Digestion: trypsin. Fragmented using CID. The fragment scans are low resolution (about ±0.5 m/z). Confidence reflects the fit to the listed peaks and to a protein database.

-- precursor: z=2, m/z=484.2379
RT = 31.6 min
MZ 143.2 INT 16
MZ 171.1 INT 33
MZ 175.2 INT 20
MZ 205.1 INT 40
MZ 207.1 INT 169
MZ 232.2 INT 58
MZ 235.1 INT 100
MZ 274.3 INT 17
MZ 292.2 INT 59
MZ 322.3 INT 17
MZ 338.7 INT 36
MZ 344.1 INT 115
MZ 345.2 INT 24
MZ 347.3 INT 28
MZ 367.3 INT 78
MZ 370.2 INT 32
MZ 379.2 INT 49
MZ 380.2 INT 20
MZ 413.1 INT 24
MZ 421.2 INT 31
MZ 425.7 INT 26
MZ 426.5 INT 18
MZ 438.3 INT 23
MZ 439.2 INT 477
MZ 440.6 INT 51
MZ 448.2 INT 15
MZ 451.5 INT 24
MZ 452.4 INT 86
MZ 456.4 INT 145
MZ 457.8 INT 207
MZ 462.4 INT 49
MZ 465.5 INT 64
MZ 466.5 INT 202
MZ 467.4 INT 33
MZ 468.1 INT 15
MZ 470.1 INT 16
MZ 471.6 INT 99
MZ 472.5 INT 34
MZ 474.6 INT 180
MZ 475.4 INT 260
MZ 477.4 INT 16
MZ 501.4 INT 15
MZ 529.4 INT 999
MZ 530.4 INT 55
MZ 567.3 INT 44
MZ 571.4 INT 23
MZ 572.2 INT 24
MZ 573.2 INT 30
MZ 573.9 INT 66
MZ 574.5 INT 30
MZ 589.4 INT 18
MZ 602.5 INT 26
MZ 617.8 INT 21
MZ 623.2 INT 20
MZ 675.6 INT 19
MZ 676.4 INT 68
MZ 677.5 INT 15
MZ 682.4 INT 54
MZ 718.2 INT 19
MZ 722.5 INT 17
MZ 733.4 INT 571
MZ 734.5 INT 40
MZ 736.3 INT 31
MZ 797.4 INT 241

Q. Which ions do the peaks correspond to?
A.
y1 175.2
y2 232.2
y5 529.4
y6 676.4
y7 733.4
y7^2+ 367.3
b2 235.1
b3 292.2
b4 439.2
b4-H2O 421.2
a2 207.1
p-H2O^2+ 475.4
y5 M+1 530.4
y6 M+1 677.5
y7 M+1 734.5

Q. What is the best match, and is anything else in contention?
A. SFGM[Oxidation]PSIGR - confident, 99%

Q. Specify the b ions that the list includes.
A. b2, b3 and b4.

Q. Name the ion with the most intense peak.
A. Ion: y5. m/z: 529.4. Corresponds to the last 5 residues (PSIGR), charge 1+.

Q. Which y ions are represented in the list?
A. y1, y2, y5, y6 and y7.